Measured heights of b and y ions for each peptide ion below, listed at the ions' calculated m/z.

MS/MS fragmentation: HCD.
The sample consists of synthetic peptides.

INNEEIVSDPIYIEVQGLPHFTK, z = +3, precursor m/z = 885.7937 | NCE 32
147.113	6	y1
228.134	31	b2
248.160	9	y2
342.177	10	b3
395.229	15	y3
464.256	2	y8++
471.220	11	b4
513.790	1	y9++
532.288	7	y4
578.311	2	y10++
600.262	20	b5
629.341	100	y5
713.346	10	b6
716.385	5	y12++
742.425	10	y6
799.446	37	y7
812.415	6	b7
821.454	15	y14++
878.967	2	y15++
899.447	4	b8
922.483	3	y16++
927.505	17	y8
972.017	5	y17++
1014.474	7	b9
1026.573	26	y9
1028.559	3	y18++
1155.616	38	y10
1157.602	7	y20++
1224.611	7	b11
1268.700	26	y11
1431.763	26	y12
1544.847	2	y13
1641.900	16	y14
1756.927	3	y15
1843.959	4	y16

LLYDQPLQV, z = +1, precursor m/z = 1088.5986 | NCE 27
227.175	3	b2
246.145	16	y2
359.229	2	y3
390.239	4	b3
456.282	100	y4
505.266	6	b4
584.340	9	y5
633.324	24	b5
699.367	4	y6
730.377	10	b6
843.461	19	b7
862.430	6	y7
971.520	24	b8

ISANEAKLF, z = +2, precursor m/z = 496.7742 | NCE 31
166.086	49	y1
201.123	65	b2
279.170	20	y2
407.265	46	y3
478.302	36	y4
607.345	15	y5
714.378	78	b7
721.388	29	y6
792.425	50	y7
879.457	100	y8

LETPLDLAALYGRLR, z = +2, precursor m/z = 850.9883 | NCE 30
175.119	11	y1
243.134	10	b2
288.203	2	y2
344.182	5	b3
501.326	3	y4
516.819	100	y9++
574.333	4	y10++
664.389	5	y5
669.345	7	b6
679.401	44	y12++
729.925	74	y13++
777.473	3	y6
794.446	4	y14++
848.510	5	y7
919.547	6	y8
924.504	1	b9
1032.631	12	y9
1147.658	4	y10
1357.795	4	y12
1413.774	2	b13
1526.858	4	b14

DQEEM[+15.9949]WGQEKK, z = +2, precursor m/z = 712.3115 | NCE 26
147.113	26	y1
244.093	75	b2
275.208	49	y2
373.135	35	b3
404.250	15	y3
461.726	2	y7++
502.178	25	b4
526.247	9	y8++
532.309	11	y4
589.330	53	y5
590.769	45	y9++
649.213	18	b5
654.798	100	y10++
775.410	47	y6
835.293	13	b6
892.314	6	b7
922.445	41	y7
1020.373	8	b8
1051.488	44	y8
1149.415	16	b9
1180.530	51	y9
1277.510	6	b10

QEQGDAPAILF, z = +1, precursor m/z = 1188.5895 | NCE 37
166.086	9	y1
258.108	100	b2
279.170	31	y2
386.167	40	b3
443.188	16	b4
558.215	20	b5
560.344	16	y5
629.253	18	b6
726.305	7	b7
797.342	11	b8

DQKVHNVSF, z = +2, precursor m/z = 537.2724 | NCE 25
166.086	27	y1
244.093	40	b2
253.118	93	y2
361.683	40	b6++
411.217	73	b7++
415.730	7	y7++
454.733	100	b8++
466.230	7	y4
471.256	40	b4
479.759	47	y8++
603.289	20	y5
608.315	27	b5
702.357	13	y6
722.358	13	b6
821.426	60	b7
830.452	33	y7
908.458	13	b8

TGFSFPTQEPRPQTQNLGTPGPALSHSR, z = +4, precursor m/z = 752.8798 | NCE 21
159.076	4	b2
306.145	13	b3
384.212	6	y7++
393.177	9	b4
461.249	48	y9++
486.242	4	y4
511.773	2	y10++
540.245	15	b5
672.024	7	y19+++
715.038	4	y20+++
767.416	4	y7
791.407	4	y22+++
823.758	100	y23+++
824.437	96	y8
872.781	17	y24+++
901.791	19	y25+++
908.934	2	b16++
921.490	15	y9
993.987	2	b18++
1044.511	6	b19++

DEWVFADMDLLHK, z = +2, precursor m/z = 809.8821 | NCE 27
147.113	4	y1
245.077	13	b2
284.172	11	y2
397.256	4	y3
431.156	69	b3
510.340	5	y4
530.225	26	b4
545.273	4	y9++
594.808	5	y10++
625.367	4	y5
677.293	5	b5
687.847	15	y11++
748.330	4	b6
752.369	2	y12++
756.407	9	y6
863.357	1	b7
871.434	19	y7
942.471	38	y8
1089.540	100	y9
1188.608	31	y10
1374.688	4	y11
1472.651	2	b12

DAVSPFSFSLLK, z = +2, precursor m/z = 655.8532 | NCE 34
147.113	13	y1
187.071	82	b2
260.197	13	y2
286.140	39	b3
373.172	15	b4
373.281	9	y3
460.313	19	y4
469.771	42	y8++
513.287	9	y9++
607.381	13	y5
694.413	33	y6
841.482	32	y7
938.535	100	y8
1025.567	84	y9
1124.635	8	y10

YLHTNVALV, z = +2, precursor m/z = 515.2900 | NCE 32
118.086	45	y1
231.170	74	y2
315.156	4	b5++
364.690	10	b6++
414.214	23	b3
629.304	37	b5
728.373	73	b6
799.410	100	b7
912.494	12	b8

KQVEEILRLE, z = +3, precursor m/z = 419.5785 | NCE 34
148.060	28	y1
243.140	2	b4++
257.161	6	b2
261.145	10	y2
265.668	2	y4++
322.211	2	y5++
356.229	15	b3
417.246	30	y3
485.272	10	b4
498.795	3	b8++
530.330	100	y4
614.314	24	b5
643.414	19	y5
727.398	3	b6
772.456	5	y6